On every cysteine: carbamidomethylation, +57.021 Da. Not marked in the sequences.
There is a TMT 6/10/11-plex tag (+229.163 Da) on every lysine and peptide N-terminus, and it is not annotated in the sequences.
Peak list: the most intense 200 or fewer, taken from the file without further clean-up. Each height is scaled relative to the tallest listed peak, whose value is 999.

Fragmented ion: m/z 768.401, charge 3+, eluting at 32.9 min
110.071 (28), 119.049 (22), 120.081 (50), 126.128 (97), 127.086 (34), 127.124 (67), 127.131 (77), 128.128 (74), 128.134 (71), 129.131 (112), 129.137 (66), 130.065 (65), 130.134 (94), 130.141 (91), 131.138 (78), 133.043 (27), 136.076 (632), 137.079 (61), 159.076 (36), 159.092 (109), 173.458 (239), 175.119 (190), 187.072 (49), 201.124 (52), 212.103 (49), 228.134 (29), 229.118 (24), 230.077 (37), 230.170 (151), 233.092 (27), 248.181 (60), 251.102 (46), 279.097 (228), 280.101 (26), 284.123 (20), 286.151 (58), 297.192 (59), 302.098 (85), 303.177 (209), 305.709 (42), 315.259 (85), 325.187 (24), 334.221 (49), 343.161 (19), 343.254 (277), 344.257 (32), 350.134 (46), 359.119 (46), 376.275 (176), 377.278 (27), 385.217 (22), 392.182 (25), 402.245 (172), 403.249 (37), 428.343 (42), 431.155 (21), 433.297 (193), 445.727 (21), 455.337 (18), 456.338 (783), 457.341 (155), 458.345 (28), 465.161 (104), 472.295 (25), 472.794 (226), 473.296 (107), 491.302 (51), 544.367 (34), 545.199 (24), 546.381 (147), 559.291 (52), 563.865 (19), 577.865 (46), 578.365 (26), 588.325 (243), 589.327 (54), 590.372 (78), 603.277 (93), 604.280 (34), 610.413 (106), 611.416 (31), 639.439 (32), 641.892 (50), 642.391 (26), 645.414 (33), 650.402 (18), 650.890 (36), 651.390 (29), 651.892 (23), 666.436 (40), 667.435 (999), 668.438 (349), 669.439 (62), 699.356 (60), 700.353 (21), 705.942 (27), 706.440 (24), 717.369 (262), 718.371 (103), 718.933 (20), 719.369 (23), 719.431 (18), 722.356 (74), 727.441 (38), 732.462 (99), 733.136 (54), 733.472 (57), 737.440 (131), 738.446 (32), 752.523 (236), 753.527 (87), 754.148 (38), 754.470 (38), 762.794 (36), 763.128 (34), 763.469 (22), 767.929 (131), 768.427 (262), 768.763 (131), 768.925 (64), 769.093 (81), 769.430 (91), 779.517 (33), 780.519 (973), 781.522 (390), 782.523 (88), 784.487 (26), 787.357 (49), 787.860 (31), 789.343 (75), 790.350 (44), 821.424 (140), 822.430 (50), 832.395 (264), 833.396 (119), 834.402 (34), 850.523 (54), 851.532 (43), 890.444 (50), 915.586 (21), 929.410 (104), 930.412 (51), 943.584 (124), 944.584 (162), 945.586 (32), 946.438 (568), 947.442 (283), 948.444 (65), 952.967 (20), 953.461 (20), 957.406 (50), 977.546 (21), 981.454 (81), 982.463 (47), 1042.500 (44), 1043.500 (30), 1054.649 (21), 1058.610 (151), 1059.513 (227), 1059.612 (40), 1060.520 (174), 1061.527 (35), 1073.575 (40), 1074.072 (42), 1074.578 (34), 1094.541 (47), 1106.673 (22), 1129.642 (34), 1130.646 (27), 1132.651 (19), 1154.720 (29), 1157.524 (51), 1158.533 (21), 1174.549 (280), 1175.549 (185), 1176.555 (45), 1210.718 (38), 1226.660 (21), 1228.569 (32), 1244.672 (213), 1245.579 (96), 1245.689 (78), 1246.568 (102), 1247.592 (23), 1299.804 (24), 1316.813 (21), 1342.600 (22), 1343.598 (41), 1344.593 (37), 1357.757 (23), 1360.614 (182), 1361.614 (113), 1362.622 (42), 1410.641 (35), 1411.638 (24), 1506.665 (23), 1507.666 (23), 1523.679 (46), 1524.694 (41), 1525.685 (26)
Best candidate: IIPGGIYDADLNDEWVQR, probability 99%
Mods: only the fixed ones
Elemental formula: C101[13C]4H160N25[15N]O32
Calculated monoisotopic mass: 2302.1797 Da
Cleavages seen: 16 of 17
Protein: Cystatin-S (CST4, P01036)
Location: 29-46
Taxon: Homo sapiens
Interpreted peaks:
| m/z | ion |
|---|---|
| 126.13 | tag reporter |
| 127.12 | tag reporter |
| 127.13 | tag reporter |
| 128.13 | tag reporter |
| 128.13 | tag reporter |
| 129.13 | tag reporter |
| 129.14 | tag reporter |
| 130.13 | tag reporter |
| 130.14 | tag reporter |
| 131.14 | tag reporter |
| 136.08 | imm(Y) |
| 137.08 | imm(Y) M+1 |
| 159.08 | int DA-CO |
| 159.09 | imm(W) |
| 175.12 | y1 |
| 187.07 | int DA |
| 201.12 | int DL-CO |
| 212.10 | int PGG |
| 228.13 | int LN |
| 229.12 | int DL |
| 230.08 | int ND |
| 230.17 | whole tag |
| 251.10 | int YD-CO |
| 279.10 | int YD |
| 280.10 | int YD M+1 |
| 286.15 | y2-NH3 |
| 302.10 | int DAD |
| 303.18 | y2 |
| 315.26 | a1 |
| 325.19 | int IPGG |
| 343.16 | int DLN |
| 343.25 | b1 |
| 344.26 | b1 M+1 |
| 350.13 | int YDA |
| 359.12 | int NDE |
| 385.22 | y3-NH3 |
| 392.18 | int IYD |
| 402.25 | y3 |
| 403.25 | y3 M+1 |
| 428.34 | a2 |
| 431.16 | int DEW |
| 456.34 | b2 |
| 457.34 | b2 M+1 |
| 458.35 | b2 M+2 |
| 465.16 | int YDAD |
| 545.20 | int NDEW |
| 588.33 | y4 |
| 589.33 | y4 M+1 |
| 603.28 | int PGGIYD |
| 604.28 | int PGGIYD M+1 |
| 610.41 | b4 |
| 611.42 | b4 M+1 |
| 639.44 | a5 |
| 667.44 | b5 |
| 668.44 | b5 M+1 |
| 669.44 | b5 M+2 |
| 699.36 | y5-H2O |
| 717.37 | y5 |
| 718.37 | y5 M+1 |
| 719.37 | y5 M+2 |
| 752.52 | a6 |
| 753.53 | a6 M+1 |
| 780.52 | b6 |
| 781.52 | b6 M+1 |
| 782.52 | b6 M+2 |
| 832.40 | y6 |
| 833.40 | y6 M+1 |
| 834.40 | y6 M+2 |
| 915.59 | a7 |
| 929.41 | y7-NH3 |
| 930.41 | y7-NH3 M+1 |
| 943.58 | b7 |
| 946.44 | y7 |
| 947.44 | y7 M+1 |
| 948.44 | y7 M+2 |
| 1042.50 | y8-NH3 |
| 1043.50 | y8-NH3 M+1 |
| 1058.61 | b8 |
| 1059.51 | y8 |
| 1059.61 | b8 M+1 |
| 1060.52 | y8 M+1 |
| 1061.53 | y8 M+2 |
| 1129.64 | b9 |
| 1130.65 | b9 M+1 |
| 1157.52 | y9-NH3 |
| 1158.53 | y9-NH3 M+1 |
| 1174.55 | y9 |
| 1175.55 | y9 M+1 |
| 1176.56 | y9 M+2 |
| 1226.66 | b10-H2O |
| 1228.57 | y10-NH3 |
| 1244.67 | b10 |
| 1245.58 | y10 |
| 1342.60 | y11-H2O |
| 1343.60 | y11-NH3 |
| 1344.59 | y11-NH3 M+1 |
| 1357.76 | b11 |
| 1360.61 | y11 |
| 1361.61 | y11 M+1 |
| 1362.62 | y11 M+2 |
| 1523.68 | y12 |
| 1524.69 | y12 M+1 |
| 1525.69 | y12 M+2 |

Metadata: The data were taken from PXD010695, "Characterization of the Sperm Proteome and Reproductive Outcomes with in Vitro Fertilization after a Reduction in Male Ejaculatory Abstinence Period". Organism(s): Homo sapiens. Experimental condition: material: sperm from semen; clinical group: normal. Digestion was done with trypsin. Mass spectrometer: Orbitrap Fusion. Fragmentation method: HCD.